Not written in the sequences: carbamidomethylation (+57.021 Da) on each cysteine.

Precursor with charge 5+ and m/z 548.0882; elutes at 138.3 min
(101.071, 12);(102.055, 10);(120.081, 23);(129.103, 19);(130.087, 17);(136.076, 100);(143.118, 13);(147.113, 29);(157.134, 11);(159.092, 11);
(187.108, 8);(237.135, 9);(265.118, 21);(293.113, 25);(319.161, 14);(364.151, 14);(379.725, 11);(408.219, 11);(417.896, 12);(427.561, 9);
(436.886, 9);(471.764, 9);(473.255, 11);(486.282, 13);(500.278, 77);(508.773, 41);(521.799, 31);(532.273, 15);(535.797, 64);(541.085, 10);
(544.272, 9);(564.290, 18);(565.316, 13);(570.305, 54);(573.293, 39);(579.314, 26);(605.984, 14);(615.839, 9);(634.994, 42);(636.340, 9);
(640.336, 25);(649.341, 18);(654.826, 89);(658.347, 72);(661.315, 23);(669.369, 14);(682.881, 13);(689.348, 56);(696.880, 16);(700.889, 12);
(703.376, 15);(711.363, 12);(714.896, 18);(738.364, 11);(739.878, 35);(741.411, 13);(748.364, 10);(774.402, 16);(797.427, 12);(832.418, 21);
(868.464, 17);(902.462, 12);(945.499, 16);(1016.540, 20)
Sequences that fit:
#1 (+43.01)-GLFRAAVPSGASTGIYEALELRDGDK: 90%
PTMs: carbamylation on the N-terminus
Formula: C119H190N34O40
Monoisotopic mass: 2735.3879 Da
Precursor mass error: +6.1 ppm
Cleavages seen: 15 of 25
From protein: Gamma-enolase (ENO2, P09104)
Location: 29-54
Species: Homo sapiens
Measured neutral mass: 2735.405 Da
Stretches of unproven order: G1-V7, P8-S9, L21-D23, G24-D25
Peak identities: 147.113 is y1, 319.161 is y3, 703.376 is y6, 832.418 is y7, 945.499 is y8, 473.255 is y8^2, 1016.540 is y9, 508.773 is y9^2, 573.293 is y10^2, 654.826 is y11^2, 436.886 is y11^3, 711.363 is y12^2, 739.878 is y13^2, 379.725 is b7^2, 471.764 is b9^2, 500.278 is b10^2, 535.797 is b11^2, 579.314 is b12^2, 658.347 is b14^2, 714.896 is b15^2, 129.103 is y1-H2O, 130.087 is y1-NH3, 564.290 is y10-H2O^2, 570.305 is b5-H2O, 741.411 is b7-NH3, 649.341 is b14-H2O^2, 265.118 is internal YE-CO, 293.113 is internal YE, 364.151 is internal YEA, 102.055 is immonium E, 120.081 is immonium F, 136.076 is immonium Y

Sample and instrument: Organism(s): Homo sapiens. Sample details: method: Q Exactive, LC-MS/MS. Proteins were cut into peptides with trypsin. The data were collected using HCD fragmentation.